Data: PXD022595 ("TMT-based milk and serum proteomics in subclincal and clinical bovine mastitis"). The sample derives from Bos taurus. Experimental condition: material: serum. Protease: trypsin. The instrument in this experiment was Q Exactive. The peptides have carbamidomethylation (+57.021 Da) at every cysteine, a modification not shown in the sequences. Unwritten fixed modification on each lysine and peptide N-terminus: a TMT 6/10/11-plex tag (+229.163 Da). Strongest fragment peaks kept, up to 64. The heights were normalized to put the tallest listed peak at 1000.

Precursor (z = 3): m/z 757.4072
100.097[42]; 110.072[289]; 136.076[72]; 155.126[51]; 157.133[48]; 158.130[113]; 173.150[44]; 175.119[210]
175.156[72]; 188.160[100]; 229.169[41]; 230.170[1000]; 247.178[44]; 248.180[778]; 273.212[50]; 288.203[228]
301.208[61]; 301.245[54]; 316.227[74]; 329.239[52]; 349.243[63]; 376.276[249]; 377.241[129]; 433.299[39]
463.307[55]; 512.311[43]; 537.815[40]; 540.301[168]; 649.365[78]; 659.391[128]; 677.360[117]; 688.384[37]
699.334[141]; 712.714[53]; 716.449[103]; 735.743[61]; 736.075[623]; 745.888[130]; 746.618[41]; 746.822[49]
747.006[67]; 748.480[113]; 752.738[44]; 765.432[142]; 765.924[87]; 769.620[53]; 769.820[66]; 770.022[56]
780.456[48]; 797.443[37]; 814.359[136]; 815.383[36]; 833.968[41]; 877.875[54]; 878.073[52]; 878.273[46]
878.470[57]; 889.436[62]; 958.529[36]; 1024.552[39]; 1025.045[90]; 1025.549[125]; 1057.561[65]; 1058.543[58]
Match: FYHPDKEDGM[+15.9949]LSK - very high
Molecular formula: C94[13C]12H163N20[15N]3O29S | Calculated mass: 2269.2021 Da | Species: Bos taurus | Precursor neutral mass: 2269.200 Da | Residues whose order the peaks leave open: P4-D5, K6-E7, G9-L11
Assigned peaks: 110.072 = Imm-H | 136.076 = Imm-Y | 230.170 = intact tag | 349.243 = a1 | 376.276 = y1 | 377.241 = b1 | 463.307 = y2 | 512.311 = a2 | 540.301 = b2 | 649.365 = a3 | 677.360 = b3 | 688.384 = b7²⁺ | 716.449 = y5-CH4SO | 736.075 = precursor-CH4SO³⁺ | 745.888 = b8²⁺ | 765.432 = y10-CH4SO²⁺ | 780.456 = y5 | 797.443 = y10²⁺ | 889.436 = b5